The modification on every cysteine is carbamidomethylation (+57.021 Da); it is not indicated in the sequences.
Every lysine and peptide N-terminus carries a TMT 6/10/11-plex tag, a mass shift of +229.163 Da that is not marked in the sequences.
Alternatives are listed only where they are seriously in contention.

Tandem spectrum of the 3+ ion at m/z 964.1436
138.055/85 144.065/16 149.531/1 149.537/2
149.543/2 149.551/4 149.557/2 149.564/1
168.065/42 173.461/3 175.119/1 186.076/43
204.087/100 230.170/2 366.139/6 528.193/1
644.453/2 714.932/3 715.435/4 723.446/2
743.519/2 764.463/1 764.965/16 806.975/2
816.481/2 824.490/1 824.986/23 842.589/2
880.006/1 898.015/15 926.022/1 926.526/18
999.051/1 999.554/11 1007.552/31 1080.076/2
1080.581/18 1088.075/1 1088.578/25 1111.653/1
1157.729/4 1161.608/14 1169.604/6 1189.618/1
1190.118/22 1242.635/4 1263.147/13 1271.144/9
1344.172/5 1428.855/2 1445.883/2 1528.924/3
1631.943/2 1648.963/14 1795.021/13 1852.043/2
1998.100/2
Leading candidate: GKVVSVEN[Glycan:HexNAc4Hex3Fuc1]R (confidence 0.90)
PTMs: an N-glycan of composition HexNAc4Hex3Fuc1 on N8 | Mass error: -0.6 ppm | Bond coverage: 5 of 8 | Residues whose order the peaks leave open: G1-K2, S5-E7
Ion assignments: {"HexNAc": 204.087, "HexNAc fragment": 138.055, "HexNAc-H2O": 186.076, "HexNAc-2H2O": 168.065, "Y3 2+": 1007.552, "Y4 2+": 1088.578, "Y1 2+": 824.986, "Y2 2+": 926.526, "HexNAc fragment": 144.065, "Y1+Fuc 2+": 898.015, "Y1": 1648.963, "Y1+Fuc": 1795.021, "Y2+Fuc 2+": 999.554, "Y5 2+": 1169.604, "HexHexNAc": 366.139, "b7": 1157.729, "Y0": 1445.883, "Y0 2+": 723.446, "b4": 842.589, "Y2+Fuc": 1998.100, "tag ion": 230.170, "Y2": 1852.043, "b3": 743.519, "b2": 644.453, "Hex2HexNAc": 528.193, "y1": 175.119}

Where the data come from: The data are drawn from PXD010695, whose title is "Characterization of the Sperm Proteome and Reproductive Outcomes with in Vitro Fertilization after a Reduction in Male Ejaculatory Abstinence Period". The biological source of the sample is Homo sapiens. Recorded for this sample: material: sperm from semen; clinical group: normal. Enzyme used for proteolysis: trypsin. How were the spectra acquired? On Orbitrap Fusion, using HCD.